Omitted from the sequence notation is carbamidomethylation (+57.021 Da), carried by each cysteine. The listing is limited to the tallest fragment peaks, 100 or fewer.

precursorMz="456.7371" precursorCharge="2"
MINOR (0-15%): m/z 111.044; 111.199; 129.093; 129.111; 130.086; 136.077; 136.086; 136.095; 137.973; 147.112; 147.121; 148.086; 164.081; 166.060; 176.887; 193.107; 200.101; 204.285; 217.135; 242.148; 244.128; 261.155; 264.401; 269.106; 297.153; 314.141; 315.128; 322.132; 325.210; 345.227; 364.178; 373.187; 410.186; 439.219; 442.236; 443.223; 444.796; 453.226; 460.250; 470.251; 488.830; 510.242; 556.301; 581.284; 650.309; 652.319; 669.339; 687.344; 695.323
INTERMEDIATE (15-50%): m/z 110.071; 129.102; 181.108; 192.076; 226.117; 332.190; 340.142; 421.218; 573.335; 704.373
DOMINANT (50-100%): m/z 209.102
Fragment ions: 147.112: y1+, 261.155: y2+, 332.190: y3+, 460.250: y4+, 573.335: y5+, 704.373: y6+, 421.218: y7++, 209.102: b2+, 340.142: b3+, 453.226: b4+, 581.284: b5+, 652.319: b6+, 129.102: y1-H2O+, 130.086: y1-NH3+, 244.128: y2-NH3+, 442.236: y4-H2O+, 443.223: y4-NH3+, 556.301: y5-NH3+, 687.344: y6-NH3+, 322.132: b3-H2O+, 181.108: a2+, 200.101: internal-QA, 242.148: internal-LQ, 269.106: internal-HM, 373.187: internal-MLQ, 110.071: immonium H
Candidate: AHMLQANK
Assignment confidence: 99%
Runners-up: none found
Cleavages seen: 7 of 7; From protein: Sperm-associated antigen 7 (SPAG7, O75391); Organism: Homo sapiens; Residues whose order the peaks leave open: none

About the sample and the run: Origin (species): Homo sapiens. Acquired with HCD fragmentation.